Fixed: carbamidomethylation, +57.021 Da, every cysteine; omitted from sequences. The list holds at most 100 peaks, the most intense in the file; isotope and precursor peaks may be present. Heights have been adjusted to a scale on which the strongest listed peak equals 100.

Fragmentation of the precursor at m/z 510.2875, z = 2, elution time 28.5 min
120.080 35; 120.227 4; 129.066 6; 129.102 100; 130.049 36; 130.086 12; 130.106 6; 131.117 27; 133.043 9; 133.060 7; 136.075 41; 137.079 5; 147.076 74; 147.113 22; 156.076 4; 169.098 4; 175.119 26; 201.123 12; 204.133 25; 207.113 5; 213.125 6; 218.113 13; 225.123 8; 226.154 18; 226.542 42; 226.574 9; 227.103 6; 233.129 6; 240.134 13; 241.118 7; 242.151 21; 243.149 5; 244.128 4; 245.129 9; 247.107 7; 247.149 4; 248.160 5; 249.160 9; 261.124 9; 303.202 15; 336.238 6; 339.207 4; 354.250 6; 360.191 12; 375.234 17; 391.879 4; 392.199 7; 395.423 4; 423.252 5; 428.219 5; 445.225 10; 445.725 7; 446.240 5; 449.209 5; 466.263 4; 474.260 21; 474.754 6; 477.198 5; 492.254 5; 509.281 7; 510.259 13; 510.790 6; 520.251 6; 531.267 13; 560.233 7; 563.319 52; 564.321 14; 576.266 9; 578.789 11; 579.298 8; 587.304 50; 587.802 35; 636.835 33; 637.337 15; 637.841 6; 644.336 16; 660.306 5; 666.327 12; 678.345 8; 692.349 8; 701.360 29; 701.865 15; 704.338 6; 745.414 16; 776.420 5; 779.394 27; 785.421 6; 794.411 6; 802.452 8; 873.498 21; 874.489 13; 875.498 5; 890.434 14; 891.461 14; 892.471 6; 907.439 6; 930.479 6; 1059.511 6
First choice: KPKPFFGAQ [strong]
Mods: none
Calculated monoisotopic mass: 1018.5600 Da
Mass error: +0.4 ppm
Intensity explained: 21%
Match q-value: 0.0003
Organism: Fervidobacterium changbaicum
Specificity: one end was not made by the enzyme
Order not fixed by the main ion series: P4-G7
Peaks accounted for: 147.076 = y1, 130.049 = y1-NH3, 120.080 = immonium F, 873.498 = b8, 226.154 = b2, 891.461 = y8, 218.113 = y2, 666.327 = y6, 802.452 = b7, 392.199 = internal PFF, 129.066 = y1-H2O, 336.238 = b3-H2O, 520.251 = internal PFFGA, 794.411 = y7, 354.250 = b3, 892.471 = y8 13C, 446.240 = y8^2

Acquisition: The biological source of the sample is Fervidobacterium changbaicum. Sample conditions: strain: CBS-1; genome: CP026721. Digestion enzyme: trypsin. Mass spectrometer: Orbitrap Exploris 480.